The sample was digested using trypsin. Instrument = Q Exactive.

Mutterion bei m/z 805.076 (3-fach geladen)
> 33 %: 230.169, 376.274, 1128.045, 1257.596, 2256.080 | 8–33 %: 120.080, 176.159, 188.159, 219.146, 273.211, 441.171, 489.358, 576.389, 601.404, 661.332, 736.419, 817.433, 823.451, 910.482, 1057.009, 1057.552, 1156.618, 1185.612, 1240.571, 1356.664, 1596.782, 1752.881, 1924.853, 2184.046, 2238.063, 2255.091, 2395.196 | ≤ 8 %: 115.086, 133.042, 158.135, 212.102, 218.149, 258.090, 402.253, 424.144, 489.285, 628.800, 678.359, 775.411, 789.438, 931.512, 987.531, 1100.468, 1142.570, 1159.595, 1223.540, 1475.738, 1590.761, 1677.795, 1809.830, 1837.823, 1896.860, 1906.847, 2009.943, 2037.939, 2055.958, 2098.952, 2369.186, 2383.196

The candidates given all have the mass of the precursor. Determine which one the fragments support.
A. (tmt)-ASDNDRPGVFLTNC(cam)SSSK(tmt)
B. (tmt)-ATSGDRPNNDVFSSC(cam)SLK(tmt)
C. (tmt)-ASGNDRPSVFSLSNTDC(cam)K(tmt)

Best fit: B
Matched b and y ion counts: 3 for A, 23 for B and 3 for C.

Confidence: near certain
Peak annotations: 1257.596 = b10+, 230.169 = whole tag, 376.274 = y1+, 661.332 = b5+, 1752.881 = y13+, 1156.618 = y8+, 817.433 = b6+, 910.482 = y6+, 1057.552 = y7+, 576.389 = y3+, 823.451 = y5+, 736.419 = y4+, 489.358 = y2+, 1356.664 = b11+, 1240.571 = b10-NH3+, 1057.009 = y17++, 441.171 = PNND internal, 273.211 = a1+, 1924.853 = b16+, 120.080 = immonium F, 1596.782 = y12+, 402.253 = b2+, 789.438 = a6+, 1837.823 = b15+, 1590.761 = b13+, 2037.939 = b17+, 1809.830 = a15+, 212.102 = PN internal, 1906.847 = b16-H2O+, 2009.943 = a17+, 1142.570 = b9+, 1677.795 = b14+, 489.285 = b3+, 1896.860 = a16+, 133.042 = immonium C(cam)